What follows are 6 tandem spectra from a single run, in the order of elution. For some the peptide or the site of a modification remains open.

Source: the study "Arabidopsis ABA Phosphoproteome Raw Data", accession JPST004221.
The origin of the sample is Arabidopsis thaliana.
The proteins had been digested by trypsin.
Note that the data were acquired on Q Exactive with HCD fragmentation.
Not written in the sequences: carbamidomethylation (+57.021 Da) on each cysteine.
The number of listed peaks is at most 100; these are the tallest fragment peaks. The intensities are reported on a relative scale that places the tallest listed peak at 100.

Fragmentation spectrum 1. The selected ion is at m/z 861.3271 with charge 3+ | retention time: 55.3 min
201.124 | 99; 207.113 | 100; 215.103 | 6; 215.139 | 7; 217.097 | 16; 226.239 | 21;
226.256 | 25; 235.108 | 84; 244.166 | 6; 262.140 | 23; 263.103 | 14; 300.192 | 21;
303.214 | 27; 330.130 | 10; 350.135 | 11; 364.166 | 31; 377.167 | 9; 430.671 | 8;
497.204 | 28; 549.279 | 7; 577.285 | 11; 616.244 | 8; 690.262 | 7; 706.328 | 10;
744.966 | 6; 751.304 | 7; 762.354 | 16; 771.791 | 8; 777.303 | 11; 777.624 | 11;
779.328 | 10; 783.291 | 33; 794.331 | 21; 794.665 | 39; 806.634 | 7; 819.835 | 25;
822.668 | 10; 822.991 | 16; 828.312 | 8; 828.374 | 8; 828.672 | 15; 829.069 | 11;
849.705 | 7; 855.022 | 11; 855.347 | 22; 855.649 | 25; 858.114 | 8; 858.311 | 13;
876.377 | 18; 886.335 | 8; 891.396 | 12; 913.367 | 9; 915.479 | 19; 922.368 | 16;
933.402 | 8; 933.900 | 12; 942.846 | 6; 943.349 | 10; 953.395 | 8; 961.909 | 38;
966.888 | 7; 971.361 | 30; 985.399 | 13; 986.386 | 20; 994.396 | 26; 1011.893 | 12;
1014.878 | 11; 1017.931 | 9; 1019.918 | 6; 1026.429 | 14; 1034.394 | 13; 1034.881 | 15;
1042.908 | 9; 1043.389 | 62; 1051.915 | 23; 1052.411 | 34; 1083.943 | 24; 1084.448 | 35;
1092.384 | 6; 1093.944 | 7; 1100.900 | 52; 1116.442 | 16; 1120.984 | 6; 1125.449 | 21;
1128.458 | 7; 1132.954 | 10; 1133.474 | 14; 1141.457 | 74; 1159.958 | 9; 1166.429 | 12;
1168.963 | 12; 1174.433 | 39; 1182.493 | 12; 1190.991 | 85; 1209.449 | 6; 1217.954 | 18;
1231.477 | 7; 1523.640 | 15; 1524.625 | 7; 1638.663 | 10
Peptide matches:
1) FSFDGSGNDNYM(+15.99)NQEGSS(+79.97)MDRK (50%)
2) FSFDGSGNDNYM(+15.99)NQEGS(+79.97)SMDRK (45%)
The peaks do not settle the modification site.
Peak identities (top candidate):
- 207.113: a2
- 217.097: b2-H2O
- 235.108: b2
- 263.103: internal FD
- 303.214: y2
- 350.135: internal SFD
- 364.166: b3-H2O
- 430.671: y7 2+
- 497.204: b4
- 549.279: y4
- 616.244: y10 2+
- 762.354: y7-H3PO4
- 779.328: y13-H3PO4 2+
- 783.291: y20 3+
- 828.312: y13 2+
- 828.672: p-H3PO4 3+
- 855.649: p-NH3 3+
- 891.396: y8-H3PO4
- 922.368: y16-H3PO4 2+
- 942.846: y15 2+
- 943.349: y15 2+ 13C
- 971.361: y16 2+
- 994.396: y18-H3PO4 2+
- 1014.878: y17 2+
- 1034.881: y18-NH3 2+
- 1043.389: y18 2+
- 1051.915: y19-H3PO4 2+
- 1052.411: y19-H3PO4 2+ 13C
- 1092.384: y19-NH3 2+
- 1100.900: y19 2+
- 1125.449: y20-H3PO4 2+
- 1168.963: y21-H3PO4 2+
- 1174.433: y20 2+
- 1217.954: y21 2+
- 1231.477: y10

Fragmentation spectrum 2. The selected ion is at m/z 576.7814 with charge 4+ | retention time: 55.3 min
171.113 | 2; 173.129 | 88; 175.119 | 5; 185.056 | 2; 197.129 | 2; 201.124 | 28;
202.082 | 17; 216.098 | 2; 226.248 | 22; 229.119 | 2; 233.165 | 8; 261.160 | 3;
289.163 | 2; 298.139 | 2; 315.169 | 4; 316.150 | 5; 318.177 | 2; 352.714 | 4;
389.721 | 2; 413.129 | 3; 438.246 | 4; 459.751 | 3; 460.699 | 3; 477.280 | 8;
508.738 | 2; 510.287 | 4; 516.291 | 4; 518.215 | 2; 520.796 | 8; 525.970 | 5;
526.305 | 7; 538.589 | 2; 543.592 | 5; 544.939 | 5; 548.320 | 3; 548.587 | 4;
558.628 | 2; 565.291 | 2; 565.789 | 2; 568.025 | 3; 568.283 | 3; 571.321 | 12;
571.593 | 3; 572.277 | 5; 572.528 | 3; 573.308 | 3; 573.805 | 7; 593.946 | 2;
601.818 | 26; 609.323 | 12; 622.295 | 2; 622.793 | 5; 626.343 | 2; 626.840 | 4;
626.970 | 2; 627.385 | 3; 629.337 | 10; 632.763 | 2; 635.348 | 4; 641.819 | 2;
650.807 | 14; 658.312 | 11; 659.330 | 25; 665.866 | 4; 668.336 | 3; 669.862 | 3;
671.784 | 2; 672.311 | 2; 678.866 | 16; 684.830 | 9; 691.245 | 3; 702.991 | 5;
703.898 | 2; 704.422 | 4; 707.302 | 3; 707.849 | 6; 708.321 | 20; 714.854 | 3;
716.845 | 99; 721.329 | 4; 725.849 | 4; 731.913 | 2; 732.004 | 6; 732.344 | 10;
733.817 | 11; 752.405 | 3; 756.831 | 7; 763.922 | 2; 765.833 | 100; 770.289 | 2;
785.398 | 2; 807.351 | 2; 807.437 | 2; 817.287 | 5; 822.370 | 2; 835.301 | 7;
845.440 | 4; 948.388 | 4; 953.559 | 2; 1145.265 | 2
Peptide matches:
1) S(+79.97)HSGELSGLSQTSPVKPGSVNR (80%)
2) SHS(+79.97)GELSGLSQTSPVKPGSVNR (15%)
The peaks do not settle the modification site.
Peak identities (top candidate):
- 175.119: y1
- 289.163: y2
- 315.169: y6 2+
- 477.280: y9 2+
- 518.215: b10 2+
- 520.796: y10 2+
- 571.321: y11 2+
- 572.277: p-H2O 4+
- 572.528: p-NH3 4+
- 626.343: y12-H2O 2+
- 626.840: y12-NH3 2+
- 629.337: y6
- 632.763: b12 2+
- 635.348: y12 2+
- 669.862: y13-H2O 2+
- 678.866: y13 2+
- 691.245: b6
- 763.922: y15 2+
- 765.833: b15-NH3 2+
- 807.437: y16 2+
- 817.287: b8-H2O
- 835.301: b8
- 948.388: b9
- 953.559: y9

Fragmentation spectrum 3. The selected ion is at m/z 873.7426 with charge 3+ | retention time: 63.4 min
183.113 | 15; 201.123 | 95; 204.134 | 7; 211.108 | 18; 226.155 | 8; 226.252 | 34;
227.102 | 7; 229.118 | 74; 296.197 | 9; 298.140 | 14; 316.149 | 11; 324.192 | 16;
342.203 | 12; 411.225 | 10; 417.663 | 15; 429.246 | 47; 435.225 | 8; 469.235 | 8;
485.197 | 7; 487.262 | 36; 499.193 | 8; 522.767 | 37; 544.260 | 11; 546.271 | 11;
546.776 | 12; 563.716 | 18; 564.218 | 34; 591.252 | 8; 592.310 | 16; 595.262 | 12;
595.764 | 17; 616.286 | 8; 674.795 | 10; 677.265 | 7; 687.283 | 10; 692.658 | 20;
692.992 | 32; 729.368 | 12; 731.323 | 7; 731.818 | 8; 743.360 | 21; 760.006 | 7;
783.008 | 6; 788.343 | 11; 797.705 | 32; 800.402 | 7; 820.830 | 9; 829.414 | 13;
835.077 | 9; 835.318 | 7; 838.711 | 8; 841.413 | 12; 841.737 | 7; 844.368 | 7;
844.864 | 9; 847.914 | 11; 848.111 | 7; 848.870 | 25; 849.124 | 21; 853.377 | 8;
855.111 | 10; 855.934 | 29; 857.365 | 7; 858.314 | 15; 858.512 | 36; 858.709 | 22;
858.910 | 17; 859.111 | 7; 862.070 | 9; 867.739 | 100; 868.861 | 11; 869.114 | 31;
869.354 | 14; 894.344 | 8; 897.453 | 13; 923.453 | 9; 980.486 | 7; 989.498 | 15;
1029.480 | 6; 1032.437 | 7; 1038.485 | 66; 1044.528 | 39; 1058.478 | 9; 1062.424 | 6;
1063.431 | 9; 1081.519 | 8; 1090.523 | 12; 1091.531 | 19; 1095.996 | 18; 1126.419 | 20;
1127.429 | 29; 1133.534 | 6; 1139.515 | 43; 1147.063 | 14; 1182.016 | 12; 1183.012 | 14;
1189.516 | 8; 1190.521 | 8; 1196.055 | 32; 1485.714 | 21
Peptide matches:
1) EVISDPST(+79.97)PKPNTEPFAHYPQGK (95%)
Modified residues: phosphorylation on T8
Chemical formula: C114H172N29O40P
Order not fixed by the main ion series: E1-V2, S4-D5, P6-T8, P9-K10, N12-E14, P15-F16, P20-Q21, G22-K23
Peak identities:
- 201.123: a2
- 204.134: y2
- 211.108: b2-H2O
- 226.155: internal PK
- 227.102: internal EP
- 229.118: b2
- 298.140: internal ISD-H2O
- 316.149: internal ISD
- 324.192: b3-H2O
- 342.203: b3
- 411.225: b4-H2O
- 429.246: y4
- 522.767: y9 2+
- 544.260: b5
- 591.252: internal PST(+79.97)PK
- 592.310: y5
- 616.286: b11 2+
- 729.368: y6
- 743.360: y13 2+
- 797.705: y21 3+
- 800.402: y7
- 855.934: y15 2+
- 867.739: p-H2O 3+
- 897.453: y16-H3PO4 2+
- 989.498: y18-H3PO4 2+
- 1029.480: y18-H2O 2+
- 1038.485: y18 2+
- 1044.528: y9
- 1090.523: y20-H3PO4 2+
- 1095.996: b19 2+
- 1139.515: y20 2+
- 1147.063: y21-H3PO4 2+
- 1196.055: y21 2+
- 1485.714: y13

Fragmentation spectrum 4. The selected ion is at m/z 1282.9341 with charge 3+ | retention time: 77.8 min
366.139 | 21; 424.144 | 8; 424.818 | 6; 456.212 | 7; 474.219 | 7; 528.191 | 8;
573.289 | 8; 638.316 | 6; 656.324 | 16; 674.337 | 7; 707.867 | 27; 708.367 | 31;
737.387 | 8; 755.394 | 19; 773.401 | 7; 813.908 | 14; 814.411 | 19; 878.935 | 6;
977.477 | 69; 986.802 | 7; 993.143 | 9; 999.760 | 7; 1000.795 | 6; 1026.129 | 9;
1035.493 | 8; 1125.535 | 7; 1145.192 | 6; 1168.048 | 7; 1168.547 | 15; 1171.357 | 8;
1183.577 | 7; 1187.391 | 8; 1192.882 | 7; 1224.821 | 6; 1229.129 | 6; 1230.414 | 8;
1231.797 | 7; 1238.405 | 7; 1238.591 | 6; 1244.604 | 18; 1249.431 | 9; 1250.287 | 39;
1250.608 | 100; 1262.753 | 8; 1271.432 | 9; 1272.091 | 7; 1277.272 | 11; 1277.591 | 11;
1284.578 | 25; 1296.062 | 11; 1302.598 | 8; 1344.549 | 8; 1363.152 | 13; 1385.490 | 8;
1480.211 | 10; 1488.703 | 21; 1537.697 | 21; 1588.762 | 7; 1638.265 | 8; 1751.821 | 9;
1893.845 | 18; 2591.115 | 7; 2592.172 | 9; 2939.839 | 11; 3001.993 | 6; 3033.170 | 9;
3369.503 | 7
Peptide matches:
1) SSVAEVTVPSS(+79.97)PYKHEDPTEPDSREEESPALGAIR (75%)
2) SSVAEVTVPS(+79.97)SPYKHEDPTEPDSREEESPALGAIR (10%)
The peaks do not settle the modification site.
Peak identities (top candidate):
- 456.212: b5-H2O
- 474.219: b5
- 573.289: b6
- 656.324: b7-H2O
- 674.337: b7
- 707.867: y13 2+
- 708.367: y13 2+ 13C
- 755.394: b8-H2O
- 773.401: b8
- 813.908: y15 2+
- 814.411: y15 2+ 13C
- 977.477: y18 2+
- 1168.048: y21 2+
- 1168.547: y21 2+ 13C
- 1250.287: p-H3PO4 3+
- 1277.272: p-NH3 3+
- 1488.703: y27-H3PO4 2+
- 1537.697: y27 2+
- 1588.762: y29-H3PO4 2+
- 1751.821: y31 2+
- 1893.845: b17

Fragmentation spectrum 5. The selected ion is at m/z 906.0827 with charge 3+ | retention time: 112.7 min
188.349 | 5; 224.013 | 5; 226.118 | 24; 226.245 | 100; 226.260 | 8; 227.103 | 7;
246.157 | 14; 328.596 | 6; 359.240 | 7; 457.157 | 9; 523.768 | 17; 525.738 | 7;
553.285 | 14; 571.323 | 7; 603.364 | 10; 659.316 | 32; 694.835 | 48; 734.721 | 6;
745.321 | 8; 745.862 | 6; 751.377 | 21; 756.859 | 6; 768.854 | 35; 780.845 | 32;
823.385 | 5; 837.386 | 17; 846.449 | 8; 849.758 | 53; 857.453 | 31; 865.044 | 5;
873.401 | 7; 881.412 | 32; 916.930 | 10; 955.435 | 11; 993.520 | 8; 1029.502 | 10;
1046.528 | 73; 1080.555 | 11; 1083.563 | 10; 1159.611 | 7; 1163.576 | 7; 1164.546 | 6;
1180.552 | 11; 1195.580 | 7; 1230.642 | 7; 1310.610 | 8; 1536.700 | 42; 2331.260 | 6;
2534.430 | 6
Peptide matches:
1) LIS(+79.97)GAFSQAPQPEDDSFNEMLIAR (75%)
2) LISGAFS(+79.97)QAPQPEDDSFNEMLIAR (20%)
The peaks do not settle the modification site.
Peak identities (top candidate):
- 246.157: y2
- 359.240: y3
- 457.157: internal PEDD
- 571.323: b6-H3PO4
- 603.364: y5
- 768.854: y13 2+
- 846.449: y7
- 857.453: b9-H3PO4
- 881.412: y15 2+
- 916.930: y16 2+
- 955.435: b9
- 993.520: y8
- 1080.555: y9
- 1180.552: b11
- 1195.580: y10
- 1310.610: y11
- 1536.700: y13

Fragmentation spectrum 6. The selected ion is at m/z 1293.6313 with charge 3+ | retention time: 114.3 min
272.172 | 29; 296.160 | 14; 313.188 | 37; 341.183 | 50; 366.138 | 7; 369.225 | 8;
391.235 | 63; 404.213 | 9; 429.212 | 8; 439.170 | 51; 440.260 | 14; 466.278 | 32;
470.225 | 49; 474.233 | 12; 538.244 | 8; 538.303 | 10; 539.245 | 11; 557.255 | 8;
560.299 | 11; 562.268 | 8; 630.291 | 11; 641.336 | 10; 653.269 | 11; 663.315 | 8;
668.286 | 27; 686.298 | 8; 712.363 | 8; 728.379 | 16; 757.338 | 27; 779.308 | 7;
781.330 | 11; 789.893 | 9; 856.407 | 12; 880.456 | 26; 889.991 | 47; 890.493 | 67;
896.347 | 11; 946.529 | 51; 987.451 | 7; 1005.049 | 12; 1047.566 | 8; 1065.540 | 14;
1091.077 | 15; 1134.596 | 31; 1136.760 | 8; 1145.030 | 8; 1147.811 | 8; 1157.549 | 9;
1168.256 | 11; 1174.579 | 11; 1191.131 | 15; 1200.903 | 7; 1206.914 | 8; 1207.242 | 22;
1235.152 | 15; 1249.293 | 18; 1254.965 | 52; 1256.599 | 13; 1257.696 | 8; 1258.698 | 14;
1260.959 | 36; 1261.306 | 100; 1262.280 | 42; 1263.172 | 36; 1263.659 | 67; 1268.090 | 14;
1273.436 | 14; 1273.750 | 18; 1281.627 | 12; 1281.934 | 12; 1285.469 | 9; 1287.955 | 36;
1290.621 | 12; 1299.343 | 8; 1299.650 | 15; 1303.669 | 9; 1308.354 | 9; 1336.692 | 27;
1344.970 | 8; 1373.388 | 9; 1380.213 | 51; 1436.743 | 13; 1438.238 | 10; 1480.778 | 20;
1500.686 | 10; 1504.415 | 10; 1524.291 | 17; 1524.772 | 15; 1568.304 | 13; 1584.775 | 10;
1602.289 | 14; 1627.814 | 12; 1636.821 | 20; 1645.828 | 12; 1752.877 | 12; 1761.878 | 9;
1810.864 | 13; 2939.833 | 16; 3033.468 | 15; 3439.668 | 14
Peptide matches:
1) LFGS(+79.97)SSSSSSLSFGSLSSSDLPLLRPHGGAPASSFPFK (15%)
2) LFGSS(+79.97)SSSSSLSFGSLSSSDLPLLRPHGGAPASSFPFK (15%)
3) LFGSSSSS(+79.97)SSLSFGSLSSSDLPLLRPHGGAPASSFPFK (15%)
4) LFGSSSS(+79.97)SSSLSFGSLSSSDLPLLRPHGGAPASSFPFK (15%)
5) anything else (40%)
The peaks do not settle the modification site.
Peak identities (top candidate):
- 391.235: y3
- 474.233: b5-H3PO4
- 538.303: y4
- 712.363: y6
- 728.379: y14 2+
- 880.456: y8
- 889.991: y17 2+
- 890.493: y17 2+ 13C
- 946.529: y18 2+
- 1047.566: y20 2+
- 1065.540: y11
- 1091.077: y21 2+
- 1134.596: y22 2+
- 1191.131: y23 2+
- 1206.914: y36 3+
- 1207.242: y36 3+ 13C
- 1260.959: p-H3PO4 3+
- 1263.172: y25 2+
- 1281.627: y13-H2O
- 1287.955: p-NH3 3+
- 1290.621: b25 2+
- 1299.650: y13
- 1336.692: y26 2+
- 1380.213: y27 2+
- 1436.743: y28 2+
- 1602.289: y32-NH3 2+
- 1645.828: y33-NH3 2+